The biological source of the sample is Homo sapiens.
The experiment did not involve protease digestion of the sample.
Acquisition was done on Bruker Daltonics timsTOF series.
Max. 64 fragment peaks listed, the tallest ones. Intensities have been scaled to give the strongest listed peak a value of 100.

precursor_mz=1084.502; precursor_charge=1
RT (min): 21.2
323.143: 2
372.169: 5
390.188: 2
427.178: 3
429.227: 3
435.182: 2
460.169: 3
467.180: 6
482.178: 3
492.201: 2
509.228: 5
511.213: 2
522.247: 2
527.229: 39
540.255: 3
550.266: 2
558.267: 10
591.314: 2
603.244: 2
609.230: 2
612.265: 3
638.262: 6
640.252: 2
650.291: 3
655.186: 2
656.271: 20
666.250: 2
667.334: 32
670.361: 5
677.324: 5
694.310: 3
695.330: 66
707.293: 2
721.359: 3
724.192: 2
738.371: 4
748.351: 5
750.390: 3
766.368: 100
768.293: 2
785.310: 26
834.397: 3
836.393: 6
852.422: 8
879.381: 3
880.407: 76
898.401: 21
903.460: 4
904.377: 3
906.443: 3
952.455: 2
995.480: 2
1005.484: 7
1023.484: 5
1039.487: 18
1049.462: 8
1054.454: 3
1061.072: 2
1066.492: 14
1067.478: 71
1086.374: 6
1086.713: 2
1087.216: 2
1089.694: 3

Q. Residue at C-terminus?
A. Tryptophan, W.

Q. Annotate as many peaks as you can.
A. internal-HAN (323.143); y3-18 (372.169); b4 (429.227); internal-EEHA (467.180); y4-18 (509.228); y4 (527.229); b5-18 (540.255); b5 (558.267); y5-18 (638.262); y5 (656.271); a6 (667.334); b6-18 (677.324); b6 (695.330); a7 (738.371); b7-18 (748.351); b7 (766.368); y6-17 (768.293); y6 (785.310); a8 (852.422); b8 (880.407); y7 (898.401); p-18 (1066.492); p-17 (1067.478)

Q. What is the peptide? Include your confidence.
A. SVIEEHANW
Estimated confidence: 0.99